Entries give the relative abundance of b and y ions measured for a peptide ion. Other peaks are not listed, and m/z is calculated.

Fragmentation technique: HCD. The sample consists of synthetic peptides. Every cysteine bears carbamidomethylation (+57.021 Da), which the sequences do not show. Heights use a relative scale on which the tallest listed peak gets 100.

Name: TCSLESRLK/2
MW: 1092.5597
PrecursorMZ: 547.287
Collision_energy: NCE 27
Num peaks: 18
147.113 8 y1
260.197 4 y2
262.086 46 b2
349.118 11 b3
416.298 3 y3
416.748 5 y7++
417.692 4 b7++
462.202 2 b4
474.234 2 b8++
496.763 35 y8++
503.330 20 y4
591.244 3 b5
632.373 26 y5
745.457 21 y6
832.489 100 y7
834.377 4 b7
947.461 8 b8
992.519 2 y8

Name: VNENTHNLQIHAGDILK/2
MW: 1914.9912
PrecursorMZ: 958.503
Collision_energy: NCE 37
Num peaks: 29
147.113 51 y1
214.119 59 b2
260.197 61 y2
343.161 34 b3
373.281 27 y3
457.204 9 b4
488.308 13 y4
525.752 9 b9++
545.329 53 y5
558.252 15 b5
616.366 58 y6
650.823 31 b11++
679.881 8 y12++
686.342 21 b12++
695.311 31 b6
714.853 14 b13++
753.425 83 y7
772.366 100 b14++
809.354 51 b7
866.509 35 y8
922.438 49 b8
994.568 10 y9
1050.496 65 b9
1107.652 30 y10
1163.580 42 b10
1221.695 34 y11
1300.639 10 b11
1358.754 22 y12
1459.802 9 y13

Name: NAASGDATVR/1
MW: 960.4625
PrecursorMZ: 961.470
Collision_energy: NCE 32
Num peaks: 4
175.119 44 y1
186.087 6 b2
274.187 7 y2
446.272 100 y4

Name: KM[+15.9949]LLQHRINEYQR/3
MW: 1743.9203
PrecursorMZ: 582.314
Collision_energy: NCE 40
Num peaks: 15
175.119 100 y1
195.114 23 b3++
276.138 8 b2
303.178 8 y2
466.241 21 y3
489.759 8 y7++
558.289 28 y8++
595.283 4 y4
622.318 31 y9++
640.351 4 b10++
678.860 50 y10++
709.326 16 y5
735.402 98 y11++
808.920 7 y12++
822.410 19 y6

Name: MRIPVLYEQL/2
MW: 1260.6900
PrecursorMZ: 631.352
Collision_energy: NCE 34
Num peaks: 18
132.102 10 y1
260.160 13 y2
288.149 13 b2
299.181 1 b5++
355.723 3 b6++
389.203 2 y3
401.233 11 b3
437.254 6 b7++
498.286 1 b4
501.776 1 b8++
552.266 1 y4
597.354 41 b5
710.438 100 b6
861.472 1 y7
873.502 54 b7
974.556 30 y8
1002.544 50 b8
1130.603 9 b9

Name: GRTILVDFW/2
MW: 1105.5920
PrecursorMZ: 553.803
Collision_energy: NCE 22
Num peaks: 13
205.097 69 y1
320.711 2 b6++
352.166 23 y2
378.224 5 b7++
428.262 4 b4
451.758 8 b8++
467.193 9 y3
541.346 14 b5
566.261 4 y4
640.414 41 b6
679.345 2 y5
755.441 54 b7
902.509 100 b8